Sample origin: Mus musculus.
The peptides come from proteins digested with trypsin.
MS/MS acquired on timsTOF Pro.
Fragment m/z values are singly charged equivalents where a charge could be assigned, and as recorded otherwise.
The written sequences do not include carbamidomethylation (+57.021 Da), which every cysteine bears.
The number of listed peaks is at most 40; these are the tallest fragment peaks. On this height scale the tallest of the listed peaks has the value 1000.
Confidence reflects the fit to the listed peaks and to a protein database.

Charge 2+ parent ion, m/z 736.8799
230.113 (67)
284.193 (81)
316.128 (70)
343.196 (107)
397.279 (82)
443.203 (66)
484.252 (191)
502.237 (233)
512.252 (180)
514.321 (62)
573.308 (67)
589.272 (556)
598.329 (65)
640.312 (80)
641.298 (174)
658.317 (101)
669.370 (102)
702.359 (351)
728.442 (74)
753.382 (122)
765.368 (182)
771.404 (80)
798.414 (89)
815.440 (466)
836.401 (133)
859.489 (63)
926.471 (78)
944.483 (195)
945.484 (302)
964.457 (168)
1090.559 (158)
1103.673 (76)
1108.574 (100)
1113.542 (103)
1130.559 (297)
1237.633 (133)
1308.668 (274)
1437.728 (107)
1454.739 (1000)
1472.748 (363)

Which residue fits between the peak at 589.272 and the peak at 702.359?
Gap 113.087: leucine or isoleucine (L/I), residue mass 113.084.

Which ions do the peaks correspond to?
y4 = 502.237 | y5 = 589.272 | y6 = 702.359 | y7 = 815.440 | y8 = 944.483 | y9 = 1130.559 | b2 = 230.113 | b3 = 343.196 | b5 = 658.317 | b6 = 771.404 | b9 = 1108.574 | y7-NH3 = 798.414 | y8-H2O = 926.471 | y9-NH3 = 1113.542 | b4-NH3 = 512.252 | b5-H2O = 640.312 | b9-H2O = 1090.559 | b10-H2O = 1237.633 | b11-H2O = 1308.668 | precursor = 1472.748 | WE internal = 316.128 | SHFA internal = 443.203

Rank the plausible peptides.
QTLWELLSHFAQ 99%

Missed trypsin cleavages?
None.

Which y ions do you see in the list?
y4, y5, y6, y7, y8 and y9.

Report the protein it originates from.
Tether containing UBX domain for GLUT4 (Aspscr1, Q8VBT9), residues 112 to 123.

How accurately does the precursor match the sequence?
Compared with the calculated m/z (736.8803), the error amounts to -0.5 ppm.